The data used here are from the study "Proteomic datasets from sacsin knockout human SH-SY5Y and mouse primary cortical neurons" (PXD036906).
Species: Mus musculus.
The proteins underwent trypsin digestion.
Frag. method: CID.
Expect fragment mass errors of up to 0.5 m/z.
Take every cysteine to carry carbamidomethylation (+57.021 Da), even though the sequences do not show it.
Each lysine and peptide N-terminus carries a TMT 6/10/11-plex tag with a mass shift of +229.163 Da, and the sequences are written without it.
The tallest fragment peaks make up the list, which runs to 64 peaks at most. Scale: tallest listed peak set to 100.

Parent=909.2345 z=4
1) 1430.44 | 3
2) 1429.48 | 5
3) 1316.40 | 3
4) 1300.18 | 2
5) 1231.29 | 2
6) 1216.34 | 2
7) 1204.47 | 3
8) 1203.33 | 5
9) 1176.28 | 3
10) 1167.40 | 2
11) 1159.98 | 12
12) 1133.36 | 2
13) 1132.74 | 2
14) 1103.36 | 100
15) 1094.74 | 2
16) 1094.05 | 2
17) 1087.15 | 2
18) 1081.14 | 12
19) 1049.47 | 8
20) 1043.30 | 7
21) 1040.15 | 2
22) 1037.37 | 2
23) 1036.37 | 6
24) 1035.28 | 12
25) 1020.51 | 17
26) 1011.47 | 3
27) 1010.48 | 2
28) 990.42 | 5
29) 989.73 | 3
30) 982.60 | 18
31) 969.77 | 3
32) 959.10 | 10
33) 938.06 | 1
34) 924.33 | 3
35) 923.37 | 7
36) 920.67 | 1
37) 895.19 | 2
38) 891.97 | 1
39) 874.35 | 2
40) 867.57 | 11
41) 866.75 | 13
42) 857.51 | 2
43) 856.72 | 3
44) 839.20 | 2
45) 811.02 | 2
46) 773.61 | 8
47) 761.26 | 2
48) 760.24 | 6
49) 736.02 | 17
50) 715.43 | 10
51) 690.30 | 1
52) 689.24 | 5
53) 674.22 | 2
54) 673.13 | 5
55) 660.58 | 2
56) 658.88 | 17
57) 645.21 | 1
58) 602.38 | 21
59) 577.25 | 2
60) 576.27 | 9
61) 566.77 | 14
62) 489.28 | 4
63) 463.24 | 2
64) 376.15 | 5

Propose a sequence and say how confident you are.
DTNISCDPALLPEPNHVMLNHLYALSIK [0.99]

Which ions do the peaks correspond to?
[(376.15, "y1"), (489.28, "y2"), (566.77, "b8++"), (576.27, "y3"), (577.25, "y3 iso1"), (602.38, "b9++"), (658.88, "b10++"), (673.13, "b4"), (674.22, "b4 iso1"), (689.24, "y4"), (690.30, "y4 iso1"), (715.43, "b11++"), (736.02, "y17+++"), (866.75, "b21+++"), (923.37, "y6"), (924.33, "y6 iso1"), (959.10, "y23+++ or b23+++"), (982.60, "b24+++"), (989.73, "y15++"), (1035.28, "b7"), (1094.05, "y17-H2O++"), (1103.36, "y17++"), (1159.98, "y18++"), (1203.33, "b9"), (1204.47, "b9 iso1"), (1300.18, "y21++"), (1316.40, "b10"), (1429.48, "b11"), (1430.44, "b11 iso1")]